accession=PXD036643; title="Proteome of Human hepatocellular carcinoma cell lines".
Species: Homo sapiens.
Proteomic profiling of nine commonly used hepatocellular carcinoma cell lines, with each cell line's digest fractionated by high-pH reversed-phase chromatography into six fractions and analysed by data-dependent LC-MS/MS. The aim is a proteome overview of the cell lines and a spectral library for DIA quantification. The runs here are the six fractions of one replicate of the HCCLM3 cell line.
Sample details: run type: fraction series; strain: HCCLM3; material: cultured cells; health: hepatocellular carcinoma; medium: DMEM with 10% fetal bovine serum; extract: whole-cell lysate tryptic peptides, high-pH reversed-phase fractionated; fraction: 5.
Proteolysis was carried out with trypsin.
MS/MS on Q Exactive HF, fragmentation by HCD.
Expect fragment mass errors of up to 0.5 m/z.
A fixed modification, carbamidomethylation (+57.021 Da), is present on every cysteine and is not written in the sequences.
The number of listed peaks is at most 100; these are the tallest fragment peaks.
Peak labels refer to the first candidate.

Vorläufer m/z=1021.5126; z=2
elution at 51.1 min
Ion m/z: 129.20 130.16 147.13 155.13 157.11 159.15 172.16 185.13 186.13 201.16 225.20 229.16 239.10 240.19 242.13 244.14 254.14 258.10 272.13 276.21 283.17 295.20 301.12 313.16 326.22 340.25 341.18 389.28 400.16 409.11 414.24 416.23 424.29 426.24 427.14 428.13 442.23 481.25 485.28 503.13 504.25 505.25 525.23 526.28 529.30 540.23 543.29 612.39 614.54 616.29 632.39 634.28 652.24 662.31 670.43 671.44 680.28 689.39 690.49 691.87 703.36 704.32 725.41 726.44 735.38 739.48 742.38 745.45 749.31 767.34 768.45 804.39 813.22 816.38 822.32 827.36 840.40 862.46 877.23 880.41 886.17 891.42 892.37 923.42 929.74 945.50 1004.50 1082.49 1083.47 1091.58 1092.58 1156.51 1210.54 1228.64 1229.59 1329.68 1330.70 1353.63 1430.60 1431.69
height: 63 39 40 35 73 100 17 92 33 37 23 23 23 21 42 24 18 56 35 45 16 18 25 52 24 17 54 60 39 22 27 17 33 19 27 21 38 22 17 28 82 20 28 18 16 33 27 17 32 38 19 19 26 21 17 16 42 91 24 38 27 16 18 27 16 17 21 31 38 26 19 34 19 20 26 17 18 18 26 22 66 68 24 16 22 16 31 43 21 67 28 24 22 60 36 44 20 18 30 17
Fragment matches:
| m/z | ion |
|---|---|
| 147.13 | y1 |
| 276.21 | y2 |
| 389.28 | y3 |
| 504.25 | y4 |
| 632.39 | y5 |
| 689.39 | y6 |
| 804.39 | y7 |
| 891.42 | y8 |
| 1004.50 | y9 |
| 1091.58 | y10 |
| 1228.64 | y11 |
| 1329.68 | y12 |
| 1430.60 | y13 |
| 886.17 | y16^2 |
| 929.74 | y17^2 |
| 185.13 | b2 |
| 272.13 | b3 |
| 426.24 | b5 |
| 612.39 | b6 |
| 1353.63 | b13 |
| 129.20 | y1-H2O |
| 254.14 | b3-H2O |
| 157.11 | a2 |
| 244.14 | a3 |
| 159.15 | imm. W |
| 505.25 | y4+i |
| 690.49 | y6+i |
| 892.37 | y8+i |
| 1092.58 | y10+i |
| 1229.59 | y11+i |
| 1330.70 | y12+i |
| 1431.69 | y13+i |
Proposed sequence: LASPGWTTHSISDGKDLEK (almost certain)
Modified residues: none; Formula: C89H140N24O31; Share of listed intensity explained: 44%; Backbone bonds with an ion: 16 of 18; Species: Homo sapiens; Observed mass: 2041.011 Da; Cleavage: one end was not made by the enzyme